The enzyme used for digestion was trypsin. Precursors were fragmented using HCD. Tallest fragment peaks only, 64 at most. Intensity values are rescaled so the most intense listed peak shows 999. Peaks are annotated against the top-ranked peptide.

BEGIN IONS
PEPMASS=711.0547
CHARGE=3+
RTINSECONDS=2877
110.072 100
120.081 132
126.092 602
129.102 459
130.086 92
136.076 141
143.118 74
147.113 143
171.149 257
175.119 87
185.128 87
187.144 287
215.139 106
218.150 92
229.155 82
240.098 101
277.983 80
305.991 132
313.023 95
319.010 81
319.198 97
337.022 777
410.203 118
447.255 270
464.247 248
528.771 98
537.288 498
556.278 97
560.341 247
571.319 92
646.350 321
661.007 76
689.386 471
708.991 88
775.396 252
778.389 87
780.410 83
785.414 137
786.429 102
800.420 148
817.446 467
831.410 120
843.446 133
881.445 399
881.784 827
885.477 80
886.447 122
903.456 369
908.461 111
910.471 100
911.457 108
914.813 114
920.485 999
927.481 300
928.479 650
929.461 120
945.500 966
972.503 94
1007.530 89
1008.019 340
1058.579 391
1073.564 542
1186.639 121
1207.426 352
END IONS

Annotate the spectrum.
* 147.113 = y1
* 218.150 = y2
* 319.198 = y3
* 447.255 = y4
* 560.341 = y5
* 689.386 = y6
* 817.446 = y7
* 945.500 = y8
* 1058.579 = y9
* 646.350 = b5
* 775.396 = b6
* 903.456 = b7
* 1073.564 = b8
* 537.288 = b8(2+)
* 1186.639 = b9
* 129.102 = y1-H2O
* 130.086 = y1-NH3
* 800.420 = y7-NH3
* 927.481 = y8-H2O
* 928.479 = y8-NH3
* 464.247 = y8-H2O(2+)
* 120.081 = b2-H2O(2+)
* 528.771 = b8-NH3(2+)
* 126.092 = imm K(ac)-NH3
* 143.118 = imm K(ac)

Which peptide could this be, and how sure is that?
{"KQEFLEQK[Acetyl]IQQELQTAK": 0.99}

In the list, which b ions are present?
b5, b6, b7, b8 and b9.

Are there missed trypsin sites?
It contains 1, located after K1.

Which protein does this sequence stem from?
Charged multivesicular body protein 4a (CHMP4A, Q9BY43), residues 36 to 52.

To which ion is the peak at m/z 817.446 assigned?
That's y7 at m/z 817.446, in other words the last 7 residues (QELQTAK), charge 1+.